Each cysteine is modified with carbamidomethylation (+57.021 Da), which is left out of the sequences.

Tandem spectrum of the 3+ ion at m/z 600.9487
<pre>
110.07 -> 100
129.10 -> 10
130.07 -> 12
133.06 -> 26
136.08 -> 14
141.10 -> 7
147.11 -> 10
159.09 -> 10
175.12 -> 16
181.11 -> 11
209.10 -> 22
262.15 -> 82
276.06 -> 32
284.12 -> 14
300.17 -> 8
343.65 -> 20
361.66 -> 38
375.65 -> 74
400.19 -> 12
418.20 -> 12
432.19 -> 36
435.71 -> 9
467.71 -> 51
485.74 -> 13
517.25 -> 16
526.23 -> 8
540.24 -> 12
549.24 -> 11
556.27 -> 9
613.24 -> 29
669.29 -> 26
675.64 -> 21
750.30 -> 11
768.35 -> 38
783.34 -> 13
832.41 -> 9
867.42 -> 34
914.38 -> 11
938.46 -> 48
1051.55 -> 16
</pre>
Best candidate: HADM[+15.9949]AAHLAVVEYDSR 99%
Modified residues: oxidation on M4 | Molecular formula: C76H117N23O26S | Intensity explained: 68% | Backbone bonds with an ion: 10 of 15 | Neutral mass: 1799.824 Da
Interpreted peaks: H immonium (110.07), Y immonium (136.08), y_1 (175.12), a_2 (181.11), b_2 (209.10), y_2 (262.15), b_7^2+ (375.65), b_8^2+ (432.19), b_9^2+ (467.71), b_10^2+ (517.25), y_4 (540.24), b_6-CH4SO (549.24), b_6 (613.24), y_5 (669.29), b_7 (750.30), y_6 (768.35), y_7 (867.42), y_8 (938.46), y_9 (1051.55)

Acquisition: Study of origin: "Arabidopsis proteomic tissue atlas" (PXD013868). The material is from Arabidopsis thaliana. Conditions of this sample: strain: Columbia-0; genotype: wild type. Proteins were digested with trypsin. Fragmentation by HCD; spectra measured on Q Exactive HF.